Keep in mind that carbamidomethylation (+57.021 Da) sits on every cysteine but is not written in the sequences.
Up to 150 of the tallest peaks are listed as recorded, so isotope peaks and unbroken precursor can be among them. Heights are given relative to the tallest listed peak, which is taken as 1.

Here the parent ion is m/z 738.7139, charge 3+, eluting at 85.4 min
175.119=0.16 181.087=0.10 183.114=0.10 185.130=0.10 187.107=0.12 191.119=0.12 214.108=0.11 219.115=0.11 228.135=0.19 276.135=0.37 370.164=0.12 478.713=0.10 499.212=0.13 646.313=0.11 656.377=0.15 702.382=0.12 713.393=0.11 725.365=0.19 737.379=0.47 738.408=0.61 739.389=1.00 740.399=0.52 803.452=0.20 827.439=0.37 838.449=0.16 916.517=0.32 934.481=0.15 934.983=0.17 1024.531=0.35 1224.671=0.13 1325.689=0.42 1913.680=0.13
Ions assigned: 175.119: y(1), 725.365: y(6), 838.449: y(7), 1024.531: y(8), 1224.671: y(10), 1325.689: y(11), 827.439: y(14)^2, 934.481: y(16)^2, 276.135: b(3), 185.130: internal LA, 228.135: internal QV, 934.983: y(16)^2 13C
Assignment: GAFADVTQVTSLWLAHNEVR 90%
Modified residues: none | Elemental formula: C99H152N28O30 | Monoisotopic mass: 2213.1229 Da | Explained intensity: 37% | Precursor neutral mass: 2213.120 Da | Order taken from the database: G1-F3, D5-V6, T7-V9, S11-L12, A15-V19

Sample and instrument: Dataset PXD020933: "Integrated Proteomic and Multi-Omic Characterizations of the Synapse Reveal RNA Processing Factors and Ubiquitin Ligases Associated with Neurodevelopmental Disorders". Species in the dataset: Homo sapiens and Mus musculus. The sample: strain: hiPSC-derived induced neurons; material: induced neurons; time: 3 weeks; extract: postsynaptic density fraction. Digestion was done with trypsin. Fragment spectra were generated by HCD and measured on Q Exactive.